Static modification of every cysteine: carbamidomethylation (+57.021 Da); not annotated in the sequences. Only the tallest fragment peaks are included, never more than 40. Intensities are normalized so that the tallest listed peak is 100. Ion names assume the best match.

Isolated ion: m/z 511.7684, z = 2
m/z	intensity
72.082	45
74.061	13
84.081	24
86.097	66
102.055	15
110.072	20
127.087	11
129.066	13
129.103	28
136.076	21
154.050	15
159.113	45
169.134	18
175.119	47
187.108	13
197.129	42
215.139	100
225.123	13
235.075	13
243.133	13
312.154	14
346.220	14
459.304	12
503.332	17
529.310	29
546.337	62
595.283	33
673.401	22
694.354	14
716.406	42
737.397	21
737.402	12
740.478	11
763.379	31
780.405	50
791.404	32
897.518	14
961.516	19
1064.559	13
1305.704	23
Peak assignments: 86.097: immonium L/I, 102.055: a1, 175.119: y1, 215.139: a2, 225.123: b2-H2O, 235.075: internal SM(+15.99), 243.133: b2, 312.154: b3-H2O, 346.220: y2, 459.304: y3, 529.310: y4-NH3, 546.337: y4, 716.406: y6-CH4SO, 763.379: y6-NH3, 780.405: y6
Peptide candidates:
* EISM(+15.99)SIK(+43.01)R, strong
Formula: C41H75N13O15S; Theoretical neutral mass: 1021.5226 Da; Precursor error: -0.4 ppm; Share of listed intensity explained: 49%; Protein: Small ribosomal subunit protein uS13 (rpsM, A0AB37VGU2); Protein positions: 72-79

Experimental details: Organism(s): Enterobacter cloacae. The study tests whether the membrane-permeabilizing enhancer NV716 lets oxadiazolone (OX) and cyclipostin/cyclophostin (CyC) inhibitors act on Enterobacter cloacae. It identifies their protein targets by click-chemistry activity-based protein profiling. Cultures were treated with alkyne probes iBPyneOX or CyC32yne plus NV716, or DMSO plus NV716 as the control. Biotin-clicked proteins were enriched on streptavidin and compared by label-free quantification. The sample: strain: ATCC 23355; material: cell lysate; extract: streptavidin enrichment of click-labelled proteins. The protein sample was treated with trypsin for digestion. Note that the instrument was Q Exactive Plus. Multiply charged fragments may be listed at their singly charged m/z, since the data were charge-deconvoluted.